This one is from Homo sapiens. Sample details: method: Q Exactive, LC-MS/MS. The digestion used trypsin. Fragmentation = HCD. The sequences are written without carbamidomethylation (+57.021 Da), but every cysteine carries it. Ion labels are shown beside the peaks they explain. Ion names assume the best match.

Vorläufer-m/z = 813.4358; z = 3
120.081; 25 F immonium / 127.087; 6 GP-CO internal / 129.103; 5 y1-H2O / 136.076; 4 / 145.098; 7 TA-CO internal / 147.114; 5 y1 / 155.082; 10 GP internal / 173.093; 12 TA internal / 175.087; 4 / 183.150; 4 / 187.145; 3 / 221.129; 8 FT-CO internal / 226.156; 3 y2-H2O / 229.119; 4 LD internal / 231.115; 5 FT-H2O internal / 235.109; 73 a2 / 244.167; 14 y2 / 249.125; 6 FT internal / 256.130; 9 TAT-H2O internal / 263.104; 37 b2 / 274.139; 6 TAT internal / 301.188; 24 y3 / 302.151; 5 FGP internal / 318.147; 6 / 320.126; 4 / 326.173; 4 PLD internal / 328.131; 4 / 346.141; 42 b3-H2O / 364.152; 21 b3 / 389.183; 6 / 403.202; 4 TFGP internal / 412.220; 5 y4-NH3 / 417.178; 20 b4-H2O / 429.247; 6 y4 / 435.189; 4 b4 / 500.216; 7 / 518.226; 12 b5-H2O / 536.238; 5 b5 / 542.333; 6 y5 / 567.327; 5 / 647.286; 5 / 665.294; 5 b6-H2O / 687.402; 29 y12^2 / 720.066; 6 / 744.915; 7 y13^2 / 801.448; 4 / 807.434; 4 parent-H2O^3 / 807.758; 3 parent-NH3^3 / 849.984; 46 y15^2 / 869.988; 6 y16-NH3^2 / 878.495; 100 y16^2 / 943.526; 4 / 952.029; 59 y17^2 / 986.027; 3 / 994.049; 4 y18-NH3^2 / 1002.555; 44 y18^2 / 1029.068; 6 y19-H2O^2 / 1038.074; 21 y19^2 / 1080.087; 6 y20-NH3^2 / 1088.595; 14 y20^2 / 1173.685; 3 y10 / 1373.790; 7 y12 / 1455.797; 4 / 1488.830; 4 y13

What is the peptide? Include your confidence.
DFTATFGPLDSLNTRLFLQGPK
Confidence in the match: 99%
Not ruled out: none in contention

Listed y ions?
y1, y2, y3, y4, y5, y10, y12, y13, y15, y16, y17, y18, y19 and y20.

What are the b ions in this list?
b2, b3, b4 and b5.

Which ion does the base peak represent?
At m/z 878.495 the ion is y16^2, which denotes the last 16 residues (GPLDSLNTRLFLQGPK), charge 2+.